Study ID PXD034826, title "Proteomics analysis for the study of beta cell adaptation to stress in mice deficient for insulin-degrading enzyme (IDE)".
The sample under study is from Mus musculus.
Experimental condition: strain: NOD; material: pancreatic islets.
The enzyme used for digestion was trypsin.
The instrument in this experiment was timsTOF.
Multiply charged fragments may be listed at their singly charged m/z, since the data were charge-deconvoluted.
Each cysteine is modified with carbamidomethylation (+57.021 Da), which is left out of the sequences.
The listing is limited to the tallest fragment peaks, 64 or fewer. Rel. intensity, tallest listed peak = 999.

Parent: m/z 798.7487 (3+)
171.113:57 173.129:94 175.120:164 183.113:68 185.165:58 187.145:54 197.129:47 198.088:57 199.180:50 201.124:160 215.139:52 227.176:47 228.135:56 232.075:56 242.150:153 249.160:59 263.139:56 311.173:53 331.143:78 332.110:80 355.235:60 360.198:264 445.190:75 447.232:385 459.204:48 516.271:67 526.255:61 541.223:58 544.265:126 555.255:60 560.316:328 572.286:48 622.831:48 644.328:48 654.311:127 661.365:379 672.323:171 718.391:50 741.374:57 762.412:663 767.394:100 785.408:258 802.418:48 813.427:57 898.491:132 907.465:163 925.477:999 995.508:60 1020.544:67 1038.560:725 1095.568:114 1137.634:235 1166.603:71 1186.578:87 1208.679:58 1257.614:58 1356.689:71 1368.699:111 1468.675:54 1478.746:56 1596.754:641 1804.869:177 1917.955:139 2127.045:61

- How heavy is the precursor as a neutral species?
  2393.224 Da, obtained as 3 × (m/z − 1.00728).

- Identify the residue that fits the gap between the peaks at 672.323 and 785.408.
  gap=113.085; residue=leucine or isoleucine (L/I); residue mass=113.084

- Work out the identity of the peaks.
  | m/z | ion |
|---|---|
| 175.120 | y1 |
| 360.198 | y3 |
| 447.232 | y4 |
| 560.316 | y5 |
| 661.365 | y6 |
| 762.412 | y7 |
| 925.477 | y8 |
| 1038.560 | y9 |
| 1137.634 | y10 |
| 1368.699 | y12 |
| 201.124 | b2 |
| 445.190 | b4 |
| 544.265 | b5 |
| 672.323 | b7 |
| 785.408 | b8 |
| 898.491 | b9 |
| 1186.578 | b11 |
| 1257.614 | b12 |
| 1356.689 | b13 |
| 907.465 | y8-H2O |
| 1020.544 | y9-H2O |
| 1478.746 | y13-H2O |
| 183.113 | b2-H2O |
| 526.255 | b5-H2O |
| 654.311 | b7-H2O |
| 767.394 | b8-H2O |
| 173.129 | a2 |
| 516.271 | a5 |
| 644.328 | a7 |
| 171.113 | AV internal |
| 187.145 | TI-CO internal |
| 197.129 | TI-H2O internal |
| 199.180 | LI-CO internal |
| 215.139 | TI internal |
| 227.176 | LI internal |
| 228.135 | VGA internal |
| 232.075 | CA internal |
| 242.150 | IQ internal |
| 331.143 | CAV internal |
| 332.110 | SED internal |
| 355.235 | LIQ internal |
| 459.204 | QCAV internal |

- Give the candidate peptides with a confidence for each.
  LSEDVGALIQCAVLYTTISGQR
Match probability: 99%

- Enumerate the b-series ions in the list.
  b2, b4, b5, b7, b8, b9, b11, b12 and b13.

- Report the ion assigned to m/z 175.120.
  You are looking at y1 at m/z 175.120, which corresponds to the last residue (R), charge 1+.

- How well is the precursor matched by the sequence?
  Against the calculated m/z of 798.7493, the error is -0.7 ppm.